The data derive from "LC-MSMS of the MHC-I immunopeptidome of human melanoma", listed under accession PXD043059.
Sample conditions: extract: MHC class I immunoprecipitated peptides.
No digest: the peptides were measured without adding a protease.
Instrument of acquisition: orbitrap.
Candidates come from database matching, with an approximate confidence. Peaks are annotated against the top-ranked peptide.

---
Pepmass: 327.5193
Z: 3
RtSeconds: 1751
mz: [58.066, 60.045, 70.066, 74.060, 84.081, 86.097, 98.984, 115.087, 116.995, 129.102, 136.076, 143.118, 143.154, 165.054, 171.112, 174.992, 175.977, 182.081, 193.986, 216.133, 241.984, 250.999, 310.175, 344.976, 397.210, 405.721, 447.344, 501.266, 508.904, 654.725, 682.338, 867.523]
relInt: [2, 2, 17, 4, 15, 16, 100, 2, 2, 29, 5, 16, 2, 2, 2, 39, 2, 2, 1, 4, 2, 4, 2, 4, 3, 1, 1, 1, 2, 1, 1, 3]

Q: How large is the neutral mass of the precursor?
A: 979.536 Da, obtained as 3 × (m/z − 1.00728).

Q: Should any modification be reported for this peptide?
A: Negative.

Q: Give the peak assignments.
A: y(1) 182.081, y(2) 310.175, y(3) 397.210, y(6) 682.338, y(7)^2 405.721, b(2) 171.112, a(2) 143.118, PSTSK internal 501.266, immonium S 60.045, immonium P 70.066, immonium T 74.060, immonium K-17 84.081, immonium L/I 86.097, immonium Y 136.076

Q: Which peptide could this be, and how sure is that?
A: GLKPSTSKY
Probability: 99%
Other candidates: none close